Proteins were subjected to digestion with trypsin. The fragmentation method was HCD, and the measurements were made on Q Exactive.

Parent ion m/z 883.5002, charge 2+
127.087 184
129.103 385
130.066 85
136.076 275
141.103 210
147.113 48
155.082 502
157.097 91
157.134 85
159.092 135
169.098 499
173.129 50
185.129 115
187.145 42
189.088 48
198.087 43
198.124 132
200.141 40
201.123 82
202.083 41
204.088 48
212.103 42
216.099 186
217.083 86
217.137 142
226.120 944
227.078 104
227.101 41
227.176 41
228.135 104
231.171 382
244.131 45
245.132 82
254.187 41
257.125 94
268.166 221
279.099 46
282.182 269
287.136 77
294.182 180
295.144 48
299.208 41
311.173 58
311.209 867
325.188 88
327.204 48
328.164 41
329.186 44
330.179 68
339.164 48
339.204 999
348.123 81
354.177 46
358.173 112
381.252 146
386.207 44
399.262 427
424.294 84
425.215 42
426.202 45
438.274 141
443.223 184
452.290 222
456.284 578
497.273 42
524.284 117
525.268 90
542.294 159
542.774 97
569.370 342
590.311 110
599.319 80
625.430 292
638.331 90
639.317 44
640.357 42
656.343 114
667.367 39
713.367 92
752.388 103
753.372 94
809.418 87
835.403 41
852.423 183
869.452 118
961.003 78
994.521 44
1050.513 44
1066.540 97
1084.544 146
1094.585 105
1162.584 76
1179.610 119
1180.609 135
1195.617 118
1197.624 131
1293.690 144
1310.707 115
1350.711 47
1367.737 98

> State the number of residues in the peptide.
Number of residues: 18.

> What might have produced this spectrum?
- GVSQAVNNVNTIIGPALV (prob. 0.99)

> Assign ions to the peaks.
339.204 int. IGPA, 226.120 b3-H2O+, 456.284 y5+, 399.262 y4+, 129.103 a2+, 231.171 y2+, 569.370 y6+, 282.182 int. PAL, 268.166 int. IGP, 443.223 b5+, 852.423 b9-NH3+, 542.294 b6+, 1084.544 b11+, 381.252 y4-H2O+, 1293.690 b13-NH3+, 1180.609 b12-NH3+, 1197.624 b12+, 1179.610 b12-H2O+, 869.452 b9+, 524.284 b6-H2O+, 1310.707 b13+, 656.343 b7+, 1367.737 b14+, 1066.540 b11-H2O+, 157.097 b2+, 638.331 b7-H2O+, 525.268 b6-NH3+, 287.136 int. SQA, 311.173 int. NTI-H2O, 1350.711 b14-NH3+, 354.177 b4-H2O+, 426.202 b5-NH3+, 244.131 b3+, 639.317 b7-NH3+, 329.186 int. NTI, 386.207 int. VSQA, 425.215 b5-H2O+, 328.164 int. VNN